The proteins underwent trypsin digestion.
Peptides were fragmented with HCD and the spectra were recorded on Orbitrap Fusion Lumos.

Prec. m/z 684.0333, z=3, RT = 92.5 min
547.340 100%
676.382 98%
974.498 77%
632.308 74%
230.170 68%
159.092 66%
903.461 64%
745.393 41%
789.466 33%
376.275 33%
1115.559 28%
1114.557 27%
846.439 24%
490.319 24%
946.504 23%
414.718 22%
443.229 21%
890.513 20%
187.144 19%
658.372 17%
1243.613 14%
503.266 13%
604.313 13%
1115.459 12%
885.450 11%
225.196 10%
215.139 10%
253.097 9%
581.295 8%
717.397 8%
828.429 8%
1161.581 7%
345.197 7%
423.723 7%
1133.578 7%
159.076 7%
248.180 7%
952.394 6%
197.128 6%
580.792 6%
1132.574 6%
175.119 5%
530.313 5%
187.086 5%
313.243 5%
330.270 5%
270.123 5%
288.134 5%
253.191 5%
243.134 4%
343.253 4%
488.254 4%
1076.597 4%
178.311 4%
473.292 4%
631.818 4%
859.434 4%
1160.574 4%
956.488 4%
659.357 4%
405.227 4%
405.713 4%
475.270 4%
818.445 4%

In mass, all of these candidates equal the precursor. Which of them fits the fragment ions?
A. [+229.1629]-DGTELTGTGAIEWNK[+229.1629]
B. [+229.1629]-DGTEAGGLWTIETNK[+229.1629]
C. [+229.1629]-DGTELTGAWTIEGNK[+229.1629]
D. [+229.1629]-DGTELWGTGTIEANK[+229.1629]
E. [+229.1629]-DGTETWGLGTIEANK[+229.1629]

C = [+229.1629]-DGTELTGAWTIEGNK[+229.1629].

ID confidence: high
Peak labels:
* 159.076 = internal-GT
* 159.092 = Imm-W
* 187.144 = internal-LT-CO
* 197.128 = internal-LT-H2O
* 215.139 = internal-LT
* 230.170 = intact tag
* 243.134 = internal-EL
* 270.123 = internal-WT-H2O
* 288.134 = internal-WT
* 345.197 = b_1+
* 376.275 = y_1+
* 473.292 = y_2-NH3+
* 475.270 = a_3+
* 490.319 = y_2+
* 503.266 = b_3+
* 530.313 = y_3-NH3+
* 547.340 = y_3+
* 604.313 = a_4+
* 632.308 = b_4+
* 658.372 = y_4-H2O+
* 659.357 = y_4-NH3+
* 676.382 = y_4+
* 717.397 = a_5+
* 745.393 = b_5+
* 789.466 = y_5+
* 818.445 = a_6+
* 828.429 = b_6-H2O+
* 846.439 = b_6+
* 885.450 = b_7-H2O+
* 890.513 = y_6+
* 903.461 = b_7+
* 946.504 = a_8+
* 956.488 = b_8-H2O+
* 974.498 = b_8+
* 1076.597 = y_7+
* 1160.574 = b_9+
* 1243.613 = b_10-H2O+